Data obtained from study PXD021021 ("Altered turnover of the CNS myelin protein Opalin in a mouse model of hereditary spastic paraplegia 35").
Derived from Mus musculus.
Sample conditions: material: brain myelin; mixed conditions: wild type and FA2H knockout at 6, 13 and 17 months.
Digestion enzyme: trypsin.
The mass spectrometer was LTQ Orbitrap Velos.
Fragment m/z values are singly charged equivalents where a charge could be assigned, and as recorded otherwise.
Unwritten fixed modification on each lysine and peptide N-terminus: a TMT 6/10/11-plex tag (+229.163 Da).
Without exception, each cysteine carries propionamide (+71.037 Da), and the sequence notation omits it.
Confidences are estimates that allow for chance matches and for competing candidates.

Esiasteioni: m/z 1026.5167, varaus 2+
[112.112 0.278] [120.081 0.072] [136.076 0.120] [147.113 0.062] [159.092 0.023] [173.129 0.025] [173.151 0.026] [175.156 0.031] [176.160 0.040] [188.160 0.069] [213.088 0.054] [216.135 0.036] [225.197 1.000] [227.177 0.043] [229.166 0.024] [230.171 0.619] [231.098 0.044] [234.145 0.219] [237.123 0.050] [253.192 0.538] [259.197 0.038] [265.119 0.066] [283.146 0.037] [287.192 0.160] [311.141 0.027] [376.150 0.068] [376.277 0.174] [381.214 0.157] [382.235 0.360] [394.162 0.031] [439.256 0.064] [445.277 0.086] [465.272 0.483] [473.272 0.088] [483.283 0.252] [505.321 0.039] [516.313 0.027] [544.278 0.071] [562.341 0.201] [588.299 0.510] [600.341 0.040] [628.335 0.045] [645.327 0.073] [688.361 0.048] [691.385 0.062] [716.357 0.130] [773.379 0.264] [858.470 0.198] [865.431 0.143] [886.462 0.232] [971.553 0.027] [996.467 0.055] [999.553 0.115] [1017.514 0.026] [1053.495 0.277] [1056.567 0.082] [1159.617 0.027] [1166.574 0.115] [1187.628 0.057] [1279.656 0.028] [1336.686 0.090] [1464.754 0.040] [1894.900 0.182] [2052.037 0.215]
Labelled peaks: 159.09 [imm W], 230.17 [intact tag], 259.20 [a1], 287.19 [b1], 376.28 [y1], 445.28 [a2], 473.27 [b2], 505.32 [y2], 562.34 [y3], 588.30 [b3], 688.36 [a4], 691.39 [y4], 716.36 [b4], 773.38 [b5], 858.47 [a6], 865.43 [y5], 886.46 [b6], 971.55 [a7], 996.47 [y6], 999.55 [b7], 1017.51 [precursor-H2O^2], 1053.50 [y7], 1056.57 [b8], 1166.57 [y8], 1279.66 [y9], 1336.69 [y10], 1464.75 [y11], 2052.04 [precursor]
Peptide matches:
1. GWDQGLLGMCEGEK | 0.99
PTMs: only the fixed ones
Calculated monoisotopic mass: 2051.0222 Da
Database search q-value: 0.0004
From protein: Peptidyl-prolyl cis-trans isomerase FKBP2 (Fkbp2, P45878)
Position in protein: 86-99
Organism: Mus musculus
Neutral mass: 2051.019 Da
Residues whose order the peaks leave open: none